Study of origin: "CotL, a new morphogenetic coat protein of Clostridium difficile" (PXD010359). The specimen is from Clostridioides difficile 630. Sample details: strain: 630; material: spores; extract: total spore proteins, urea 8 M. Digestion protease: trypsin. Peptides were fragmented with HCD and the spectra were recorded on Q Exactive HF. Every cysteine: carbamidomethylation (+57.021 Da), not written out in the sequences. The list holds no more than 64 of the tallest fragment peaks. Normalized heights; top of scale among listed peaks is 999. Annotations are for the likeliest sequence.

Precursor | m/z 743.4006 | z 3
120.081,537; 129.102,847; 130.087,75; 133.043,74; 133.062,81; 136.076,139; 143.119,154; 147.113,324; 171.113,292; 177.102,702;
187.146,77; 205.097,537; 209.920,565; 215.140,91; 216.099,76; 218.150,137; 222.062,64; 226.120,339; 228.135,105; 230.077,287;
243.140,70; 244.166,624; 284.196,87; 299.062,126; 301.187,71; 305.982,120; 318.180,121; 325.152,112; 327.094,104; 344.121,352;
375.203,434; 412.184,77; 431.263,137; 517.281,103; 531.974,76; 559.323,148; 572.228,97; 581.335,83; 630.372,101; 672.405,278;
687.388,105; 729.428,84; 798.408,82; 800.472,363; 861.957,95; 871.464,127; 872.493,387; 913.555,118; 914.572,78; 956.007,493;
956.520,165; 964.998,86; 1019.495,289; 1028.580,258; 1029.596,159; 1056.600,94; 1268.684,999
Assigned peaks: 120.081 is imm F, 129.102 is y1-H2O, 130.087 is y1-NH3, 143.119 is internal IG-CO, 147.113 is y1, 171.113 is internal IG, 177.102 is a2, 205.097 is b2, 216.099 is internal TN, 218.150 is y2, 284.196 is internal IGI, 318.180 is b3, 375.203 is b4, 431.263 is y4, 559.323 is y5, 672.405 is y6, 861.957 is y16-H2O²⁺, 872.493 is y8, 956.007 is y18²⁺, 1056.600 is y10, 1268.684 is y12
Proposed sequence: GFIGIETNKPDAIEAIQNVAK (secure)
Calculated mass: 2227.1848 Da; From protein: Ion-translocating oxidoreductase complex subunit C (rnfC, Q18AZ5); Stretches of unproven order: G1-F2, I5-K9, P10-D11, A12-I13, E14-A15, N18-V19